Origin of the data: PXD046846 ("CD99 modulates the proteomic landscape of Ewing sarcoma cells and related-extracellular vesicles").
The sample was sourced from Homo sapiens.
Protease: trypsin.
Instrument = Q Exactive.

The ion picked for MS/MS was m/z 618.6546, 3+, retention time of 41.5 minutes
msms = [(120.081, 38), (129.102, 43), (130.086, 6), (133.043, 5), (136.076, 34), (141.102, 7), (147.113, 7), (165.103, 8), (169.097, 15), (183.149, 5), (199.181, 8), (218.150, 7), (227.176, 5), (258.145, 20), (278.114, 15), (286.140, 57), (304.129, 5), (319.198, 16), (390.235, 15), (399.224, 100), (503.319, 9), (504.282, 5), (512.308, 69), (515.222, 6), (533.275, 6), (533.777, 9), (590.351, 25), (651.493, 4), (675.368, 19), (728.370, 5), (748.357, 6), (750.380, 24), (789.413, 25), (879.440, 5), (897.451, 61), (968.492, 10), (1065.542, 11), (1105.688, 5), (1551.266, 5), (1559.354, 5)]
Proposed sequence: [Carbamidomethyl]-VELLYNPAFC[Carbamidomethyl]SLATAK 0.70 / something unlisted 0.30
Observed mass: 1852.942 Da
Matched peaks:
  399.224 b3
  512.308 b4
  897.451 y8
  286.140 b2
  129.102 a1
  120.081 immonium F
  136.076 immonium Y
  590.351 y6
  789.413 b6
  750.380 y7
  258.145 a2
  675.368 b5
  319.198 y3
  278.114 int YN
  390.235 y4
  169.097 int PA
  1065.542 y10
  968.492 y9
  503.319 y5
  199.181 int LL-CO
  147.113 y1
  218.150 y2
  141.102 int PA-CO
  533.275 y10++
  130.086 y1-NH3
  504.282 int LLYN
  728.370 y13++
  227.176 int LL
  879.440 y8-H2O
  133.043 immonium C(cam)